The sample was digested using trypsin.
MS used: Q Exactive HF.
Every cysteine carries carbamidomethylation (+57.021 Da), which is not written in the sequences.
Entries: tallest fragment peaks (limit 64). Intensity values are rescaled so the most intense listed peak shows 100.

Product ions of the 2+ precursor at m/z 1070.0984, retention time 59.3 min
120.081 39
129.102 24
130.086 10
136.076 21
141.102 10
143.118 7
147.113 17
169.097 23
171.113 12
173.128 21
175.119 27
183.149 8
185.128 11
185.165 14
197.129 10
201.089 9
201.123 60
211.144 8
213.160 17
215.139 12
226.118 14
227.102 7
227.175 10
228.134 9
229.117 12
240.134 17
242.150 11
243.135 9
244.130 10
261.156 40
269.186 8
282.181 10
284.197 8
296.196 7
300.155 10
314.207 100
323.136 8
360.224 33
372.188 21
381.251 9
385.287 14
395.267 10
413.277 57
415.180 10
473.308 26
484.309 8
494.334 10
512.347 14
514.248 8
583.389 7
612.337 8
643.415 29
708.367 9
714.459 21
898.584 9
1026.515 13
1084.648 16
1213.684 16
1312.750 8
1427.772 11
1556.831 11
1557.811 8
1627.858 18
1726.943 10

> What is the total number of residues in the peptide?
The peptide has 21 residues.

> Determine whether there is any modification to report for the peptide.
Negative.

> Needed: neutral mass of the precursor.
The neutral mass is 2138.182 Da, from (m/z − 1.00728) × 2.

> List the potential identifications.
SLLVVAEDVEGEALAGLIVNK - firm, 99%

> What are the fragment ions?
147.11 → y1
261.16 → y2
360.22 → y3
473.31 → y4
643.42 → y6
714.46 → y7
898.58 → y9
1084.65 → y11
1213.68 → y12
1312.75 → y13
1427.77 → y14
1556.83 → y15
1627.86 → y16
1726.94 → y17
201.12 → b2
314.21 → b3
413.28 → b4
512.35 → b5
583.39 → b6
129.10 → y1-18
130.09 → y1-17
244.13 → y2-17
296.20 → b3-18
395.27 → b4-18
494.33 → b5-18
173.13 → a2
143.12 → int(VA-28)
171.11 → int(VA)
185.13 → int(AL)
185.17 → int(LV-28)
201.09 → int(AE)
213.16 → int(LV)
227.18 → int(LL)
229.12 → int(VE)
242.15 → int(LAG)
284.20 → int(GLI)
300.16 → int(VAE)
415.18 → int(VAED)

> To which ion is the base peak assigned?
The ion at m/z 314.207 is b3, corresponding to the first 3 residues (SLL), charge 1+.